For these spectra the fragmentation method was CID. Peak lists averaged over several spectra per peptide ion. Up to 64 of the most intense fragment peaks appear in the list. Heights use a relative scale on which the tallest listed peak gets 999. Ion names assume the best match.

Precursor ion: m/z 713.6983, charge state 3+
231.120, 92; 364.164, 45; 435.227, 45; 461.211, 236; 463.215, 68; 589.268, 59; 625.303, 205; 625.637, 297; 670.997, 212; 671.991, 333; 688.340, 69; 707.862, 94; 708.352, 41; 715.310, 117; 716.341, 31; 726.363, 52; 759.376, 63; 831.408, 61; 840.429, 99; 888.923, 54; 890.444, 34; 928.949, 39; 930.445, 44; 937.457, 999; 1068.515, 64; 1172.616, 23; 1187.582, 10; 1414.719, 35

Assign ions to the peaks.
y3 at 364.164; y4 at 461.211; y5 at 589.268; y17+++ at 625.303; y17+++ 13C at 625.637; y18+++ at 670.997; y6 at 688.340; y13++ at 708.352; b13++ at 726.363; y7 at 759.376; b15-NH3++ at 831.408; y15++ at 840.429; y16++ at 888.923; y17-NH3++ at 928.949; y17++ at 937.457; y10 at 1068.515; b10 at 1172.616

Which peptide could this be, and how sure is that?
KHPPTYFSLTHAAVQPGC[Carbamidomethyl]K
Certainty: very strong, 99%